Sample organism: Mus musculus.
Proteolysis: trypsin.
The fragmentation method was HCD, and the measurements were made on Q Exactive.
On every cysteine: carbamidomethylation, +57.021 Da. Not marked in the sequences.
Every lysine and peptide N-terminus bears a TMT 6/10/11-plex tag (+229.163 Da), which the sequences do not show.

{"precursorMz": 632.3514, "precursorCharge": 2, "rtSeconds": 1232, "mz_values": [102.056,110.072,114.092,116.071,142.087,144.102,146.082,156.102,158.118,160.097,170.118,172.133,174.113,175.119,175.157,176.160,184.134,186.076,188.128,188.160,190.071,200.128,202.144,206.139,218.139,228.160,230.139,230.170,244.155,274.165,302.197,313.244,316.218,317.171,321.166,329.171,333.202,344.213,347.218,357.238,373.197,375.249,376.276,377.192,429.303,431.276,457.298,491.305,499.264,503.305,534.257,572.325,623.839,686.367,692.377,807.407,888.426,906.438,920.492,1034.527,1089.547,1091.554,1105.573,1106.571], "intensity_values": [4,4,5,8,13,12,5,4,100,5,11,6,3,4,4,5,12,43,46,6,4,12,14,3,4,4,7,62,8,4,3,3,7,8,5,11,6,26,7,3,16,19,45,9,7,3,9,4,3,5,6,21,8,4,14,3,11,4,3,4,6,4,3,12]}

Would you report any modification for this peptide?
No, none.

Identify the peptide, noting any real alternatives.
NIDNSDK [confident]

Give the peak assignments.
376.276 y1+, 491.305 y2+, 692.377 y4+, 807.407 y5+, 920.492 y6+, 344.213 b1+, 457.298 b2+, 572.325 b3+, 686.367 b4+, 888.426 b6+, 316.218 a1+, 429.303 a2+, 623.839 precursor-NH3++, 230.170 cleaved tag

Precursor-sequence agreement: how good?
Error in ppm: +0.8 (calculated m/z 632.3509).

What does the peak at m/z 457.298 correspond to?
Peak m/z 457.298 -> b2+: the first 2 residues (NI), charge 1+.